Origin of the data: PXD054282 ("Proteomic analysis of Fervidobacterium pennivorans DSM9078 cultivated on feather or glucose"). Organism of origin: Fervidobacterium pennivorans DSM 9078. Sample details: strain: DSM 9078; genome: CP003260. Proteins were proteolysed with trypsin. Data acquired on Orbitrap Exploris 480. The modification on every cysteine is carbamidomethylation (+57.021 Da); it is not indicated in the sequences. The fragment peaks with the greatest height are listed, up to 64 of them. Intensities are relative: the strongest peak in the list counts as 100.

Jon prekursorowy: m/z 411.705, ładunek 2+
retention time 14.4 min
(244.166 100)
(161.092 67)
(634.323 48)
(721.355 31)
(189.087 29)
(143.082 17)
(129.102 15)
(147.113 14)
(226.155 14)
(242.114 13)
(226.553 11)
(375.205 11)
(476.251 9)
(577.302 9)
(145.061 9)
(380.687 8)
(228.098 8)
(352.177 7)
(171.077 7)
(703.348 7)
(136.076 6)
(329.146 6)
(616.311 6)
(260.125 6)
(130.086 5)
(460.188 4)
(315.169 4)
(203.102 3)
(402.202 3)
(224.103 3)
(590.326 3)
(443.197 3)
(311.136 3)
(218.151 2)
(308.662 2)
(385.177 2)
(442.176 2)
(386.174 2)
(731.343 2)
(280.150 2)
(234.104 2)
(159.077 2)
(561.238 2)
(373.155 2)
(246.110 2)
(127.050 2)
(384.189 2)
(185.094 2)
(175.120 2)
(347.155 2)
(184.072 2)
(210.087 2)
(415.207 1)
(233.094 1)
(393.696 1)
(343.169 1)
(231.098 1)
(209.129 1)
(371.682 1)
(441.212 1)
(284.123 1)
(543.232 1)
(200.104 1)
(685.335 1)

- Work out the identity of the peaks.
  147.11 y1, 244.17 y2, 375.21 y3, 476.25 y4, 577.30 y5, 634.32 y6, 721.36 y7, 189.09 b2, 246.11 b3, 347.16 b4, 129.10 y1-H2O, 130.09 y1-NH3, 226.16 y2-H2O, 280.15 y5-H2O^2, 616.31 y6-H2O, 308.66 y6-H2O^2, 703.35 y7-H2O, 352.18 y7-H2O^2, 171.08 b2-H2O, 228.10 b3-H2O, 329.15 b4-H2O, 561.24 b6-H2O, 161.09 a2, 127.05 internal-SG-H2O, 145.06 internal-SG, 159.08 internal-GT, 185.09 internal-TT-H2O, 203.10 internal-TT, 233.09 internal-TM, 242.11 internal-GTT-H2O, 260.13 internal-GTT

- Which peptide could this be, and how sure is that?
  TSGTTMPK, firm

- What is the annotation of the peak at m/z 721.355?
  The annotation at m/z 721.355 is y7, which stands for the last 7 residues (SGTTMPK), charge 1+.

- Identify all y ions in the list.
  y1, y2, y3, y4, y5, y6 and y7.

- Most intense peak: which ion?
  The signal at m/z 244.166 corresponds to y2, namely the last 2 residues (PK), charge 1+.